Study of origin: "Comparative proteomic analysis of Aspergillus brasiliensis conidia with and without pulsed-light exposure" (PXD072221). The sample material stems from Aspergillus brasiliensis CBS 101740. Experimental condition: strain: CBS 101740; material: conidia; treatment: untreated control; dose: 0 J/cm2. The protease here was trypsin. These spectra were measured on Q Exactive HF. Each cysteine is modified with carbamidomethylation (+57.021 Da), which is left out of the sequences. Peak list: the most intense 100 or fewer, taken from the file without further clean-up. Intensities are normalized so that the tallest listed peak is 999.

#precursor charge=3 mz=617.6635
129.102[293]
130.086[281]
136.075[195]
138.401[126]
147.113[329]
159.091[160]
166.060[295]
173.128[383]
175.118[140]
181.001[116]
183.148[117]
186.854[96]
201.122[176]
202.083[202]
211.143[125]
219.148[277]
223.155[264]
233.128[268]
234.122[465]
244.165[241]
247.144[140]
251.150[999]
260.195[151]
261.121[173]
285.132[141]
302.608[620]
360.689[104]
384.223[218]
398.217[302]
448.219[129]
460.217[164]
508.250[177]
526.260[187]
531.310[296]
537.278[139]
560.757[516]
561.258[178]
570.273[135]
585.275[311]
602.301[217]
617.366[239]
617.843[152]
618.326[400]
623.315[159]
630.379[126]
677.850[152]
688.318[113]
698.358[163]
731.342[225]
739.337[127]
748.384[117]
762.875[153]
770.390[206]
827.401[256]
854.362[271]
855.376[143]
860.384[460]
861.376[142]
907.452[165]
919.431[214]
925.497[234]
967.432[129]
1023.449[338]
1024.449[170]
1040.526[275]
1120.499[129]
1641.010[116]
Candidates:
- LHFVSNIDGTHVAEALK (prob. 0.99)
Modifications: none; Formula: C83H131N23O25; Theoretical neutral mass: 1849.9686 Da; Bonds covered: 11 of 16; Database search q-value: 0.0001
Fragment annotation:
- y1-H2O, 129.10
- y1-NH3, 130.09
- y1, 147.11
- a2, 223.16
- b2, 251.15
- y2, 260.20
- y7++, 384.22
- b3, 398.22
- int FVSN, 448.22
- y5, 531.31
- b11-H2O++, 602.30
- y6, 630.38
- y13++, 677.85
- b6, 698.36
- y9, 925.50
- y10, 1040.53